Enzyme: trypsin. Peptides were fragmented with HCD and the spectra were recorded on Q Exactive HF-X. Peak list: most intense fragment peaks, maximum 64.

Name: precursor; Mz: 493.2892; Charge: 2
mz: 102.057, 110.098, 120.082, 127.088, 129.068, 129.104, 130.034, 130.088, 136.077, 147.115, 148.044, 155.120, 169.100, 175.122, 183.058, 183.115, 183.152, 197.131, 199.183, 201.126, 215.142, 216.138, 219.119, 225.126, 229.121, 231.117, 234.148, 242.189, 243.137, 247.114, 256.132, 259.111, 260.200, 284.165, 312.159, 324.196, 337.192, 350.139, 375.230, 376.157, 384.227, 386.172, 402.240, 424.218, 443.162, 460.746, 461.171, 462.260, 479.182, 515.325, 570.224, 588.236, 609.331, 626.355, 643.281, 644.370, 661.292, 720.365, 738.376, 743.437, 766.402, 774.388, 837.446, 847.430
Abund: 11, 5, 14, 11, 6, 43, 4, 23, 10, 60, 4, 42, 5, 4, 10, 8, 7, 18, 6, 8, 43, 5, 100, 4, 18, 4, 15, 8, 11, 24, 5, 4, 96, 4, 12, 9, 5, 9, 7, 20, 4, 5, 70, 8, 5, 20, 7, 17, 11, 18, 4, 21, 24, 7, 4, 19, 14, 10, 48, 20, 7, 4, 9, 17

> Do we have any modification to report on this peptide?
Nope.

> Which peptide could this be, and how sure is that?
EIVEIPASK (confidence 99%)

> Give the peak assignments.
102.057: a1
129.104: y1-H2O
130.088: y1-NH3
147.115: y1
215.142: a2
216.138: y2-H2O
225.126: b2-H2O
234.148: y2
243.137: b2
256.132: internal PAS
324.196: b3-H2O
384.227: y4-H2O
402.240: y4
515.325: y5
626.355: y6-H2O
644.370: y6
743.437: y7
Apparently also in the isolation window: M[Oxidation]VEFSDIK (2+, m/z 492.74): b2 247.114, y2 260.200, y3 375.230, b3 376.157, y4 462.260, y5 609.331, y6 738.376, y7 837.446